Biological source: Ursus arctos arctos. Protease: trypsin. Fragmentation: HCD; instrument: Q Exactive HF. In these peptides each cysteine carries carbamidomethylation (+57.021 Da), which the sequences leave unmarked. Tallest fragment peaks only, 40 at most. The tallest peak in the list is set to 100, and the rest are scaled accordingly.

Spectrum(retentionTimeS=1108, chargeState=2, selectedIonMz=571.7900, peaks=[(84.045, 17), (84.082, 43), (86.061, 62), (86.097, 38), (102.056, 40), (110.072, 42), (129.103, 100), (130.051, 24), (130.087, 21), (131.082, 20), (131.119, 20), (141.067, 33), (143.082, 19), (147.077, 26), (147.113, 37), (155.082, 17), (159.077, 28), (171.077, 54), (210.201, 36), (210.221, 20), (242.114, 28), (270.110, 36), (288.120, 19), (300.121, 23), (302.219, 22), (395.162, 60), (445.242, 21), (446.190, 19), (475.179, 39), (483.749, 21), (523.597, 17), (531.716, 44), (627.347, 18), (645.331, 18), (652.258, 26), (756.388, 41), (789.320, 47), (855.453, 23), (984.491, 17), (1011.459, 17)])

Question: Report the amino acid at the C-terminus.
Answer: K, lysine.

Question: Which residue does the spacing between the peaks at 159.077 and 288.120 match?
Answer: Subtraction gives 129.043, which matches the residue mass of glutamate (E) (129.043).

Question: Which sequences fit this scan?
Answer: GTEVEHETLK (confidence 0.99)

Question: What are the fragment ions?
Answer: y1 +K = 147.113, y5 = 627.347, y6 +E = 756.388, y7 +V = 855.453, y8 +E = 984.491, b2 +GT = 159.077, b3 +E = 288.120, y1-H2O = 129.103, y1-NH3 = 130.087, y8-H2O 2+ = 483.749, b2-H2O = 141.067, b3-H2O = 270.110, a2 = 131.082, imm(E-H2O) = 84.045, imm(K-NH3) = 84.082, imm(L/I) = 86.097, imm(E) = 102.056, imm(H) = 110.072

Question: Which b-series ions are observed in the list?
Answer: b2 and b3.

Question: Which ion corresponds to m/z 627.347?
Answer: At m/z 627.347: y5, corresponding to the last 5 residues (HETLK), charge 1+.

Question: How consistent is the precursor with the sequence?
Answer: Calculated m/z: 571.7880; error: +3.4 ppm.

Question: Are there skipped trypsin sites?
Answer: Count: 0.